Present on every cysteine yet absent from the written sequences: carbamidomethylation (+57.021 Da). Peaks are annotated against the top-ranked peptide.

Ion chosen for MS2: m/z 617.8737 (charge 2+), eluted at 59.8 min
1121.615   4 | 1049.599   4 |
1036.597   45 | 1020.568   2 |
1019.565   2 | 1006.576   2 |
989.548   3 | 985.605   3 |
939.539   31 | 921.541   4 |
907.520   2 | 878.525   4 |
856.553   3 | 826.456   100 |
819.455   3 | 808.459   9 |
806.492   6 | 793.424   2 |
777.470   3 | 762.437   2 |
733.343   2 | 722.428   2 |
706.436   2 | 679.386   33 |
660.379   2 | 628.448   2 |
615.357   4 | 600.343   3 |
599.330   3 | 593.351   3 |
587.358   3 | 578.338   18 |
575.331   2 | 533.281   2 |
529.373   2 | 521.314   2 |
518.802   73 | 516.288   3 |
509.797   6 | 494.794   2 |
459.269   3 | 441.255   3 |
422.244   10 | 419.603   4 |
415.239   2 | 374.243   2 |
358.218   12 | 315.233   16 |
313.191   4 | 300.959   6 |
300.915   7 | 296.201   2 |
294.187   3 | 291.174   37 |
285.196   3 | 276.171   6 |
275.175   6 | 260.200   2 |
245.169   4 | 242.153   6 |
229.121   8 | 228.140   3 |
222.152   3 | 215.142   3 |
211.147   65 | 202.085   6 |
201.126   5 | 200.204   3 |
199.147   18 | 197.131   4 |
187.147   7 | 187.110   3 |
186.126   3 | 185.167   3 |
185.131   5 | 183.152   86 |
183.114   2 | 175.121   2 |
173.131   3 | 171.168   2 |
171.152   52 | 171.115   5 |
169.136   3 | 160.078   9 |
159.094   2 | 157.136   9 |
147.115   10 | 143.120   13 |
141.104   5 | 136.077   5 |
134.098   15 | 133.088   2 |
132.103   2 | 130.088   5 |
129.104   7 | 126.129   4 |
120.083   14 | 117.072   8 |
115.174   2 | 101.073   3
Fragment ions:
- immonium F, 120.08
- y1-H2O, 129.10
- y1-NH3, 130.09
- y1, 147.12
- internal VP-CO, 169.14
- a2, 171.15
- internal PL-CO, 183.15
- internal VP, 197.13
- b2, 199.15
- y2-NH3, 201.13
- internal PL, 211.15
- y3, 275.18
- b3, 296.20
- internal PLF, 358.22
- y4, 422.24
- internal PLFT, 459.27
- y10-H2O 2+, 509.80
- internal PLFTG, 516.29
- y10 2+, 518.80
- y5, 521.31
- y6, 578.34
- internal PLFTGV, 615.36
- y7, 679.39
- y8, 826.46
- y9, 939.54
- y10-NH3, 1019.57
- y10-NH3 M+1, 1020.57
- y10, 1036.60
Suggested sequence: VVPLFTGVFGAK
Assignment confidence: secure
Also possible: none
PTMs: none
Monoisotopic mass: 1233.7121 Da
Error: +16.8 ppm
Intensity explained: 66%
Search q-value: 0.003
Protein: Peptidase (CNY62_04240, A0A1D2LLK9)
Observed mass: 1233.733 Da
Specificity: one end was not made by the enzyme
Residues whose order the peaks leave open: G10-A11

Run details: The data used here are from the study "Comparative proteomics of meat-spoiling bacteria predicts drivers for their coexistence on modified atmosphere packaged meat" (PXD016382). Sample conditions: material: bacterial cells; medium: meat simulation medium; time: exponential growth phase. Digestion of the proteins employed trypsin. Precursors were fragmented using HCD; instrument: Q Exactive HF-X.